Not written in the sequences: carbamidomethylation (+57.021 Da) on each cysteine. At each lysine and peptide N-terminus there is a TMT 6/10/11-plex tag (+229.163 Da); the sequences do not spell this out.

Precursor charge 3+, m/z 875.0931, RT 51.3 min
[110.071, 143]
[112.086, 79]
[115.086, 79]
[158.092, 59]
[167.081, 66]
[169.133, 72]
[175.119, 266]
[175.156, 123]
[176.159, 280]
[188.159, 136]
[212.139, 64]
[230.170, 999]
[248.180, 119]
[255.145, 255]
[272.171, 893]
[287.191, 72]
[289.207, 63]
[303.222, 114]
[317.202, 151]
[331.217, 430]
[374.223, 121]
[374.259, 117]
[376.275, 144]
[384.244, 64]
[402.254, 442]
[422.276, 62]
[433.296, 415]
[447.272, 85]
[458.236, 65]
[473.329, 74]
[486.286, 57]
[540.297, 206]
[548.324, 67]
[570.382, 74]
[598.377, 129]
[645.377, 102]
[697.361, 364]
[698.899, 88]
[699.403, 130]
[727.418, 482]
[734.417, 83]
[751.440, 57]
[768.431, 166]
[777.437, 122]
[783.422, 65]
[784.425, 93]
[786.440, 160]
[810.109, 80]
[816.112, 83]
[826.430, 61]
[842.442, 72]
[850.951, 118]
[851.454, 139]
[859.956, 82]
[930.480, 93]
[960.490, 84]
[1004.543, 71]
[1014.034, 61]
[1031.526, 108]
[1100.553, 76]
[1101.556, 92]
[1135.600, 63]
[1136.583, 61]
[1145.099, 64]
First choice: TAPVEPPLRHS[Phospho]APPS[Phospho]PAAGEPR [90%]
Monoisotopic mass: 2622.2560 Da
Explained intensity: 55%
Bond coverage: 8 of 21
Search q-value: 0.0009
Protein: Protein phosphatase 1 regulatory subunit 3F (PPP1R3F, Q6ZSY5)
Organism: Homo sapiens
Precursor neutral mass: 2622.257 Da
Marked peaks: 110.071 = immonium H; 112.086 = immonium R-NH3; 158.092 = y1-NH3; 175.119 = y1; 230.170 = cleaved tag; 255.145 = y2-NH3; 272.171 = y2; 303.222 = a1; 331.217 = b1; 374.259 = a2; 384.244 = b2-H2O; 402.254 = b2; 458.236 = y4; 570.382 = a4; 598.377 = b4; 697.361 = y7; 698.899 = b11-H3PO4^2; 699.403 = b11-H3PO4^2 isotope; 727.418 = b5; 734.417 = b12-H3PO4^2; 960.490 = y10-H3PO4; 1031.526 = y11-H3PO4

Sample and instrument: Sample source (organism): Homo sapiens. Proteolysis was carried out with trypsin. Data acquired on Q Exactive.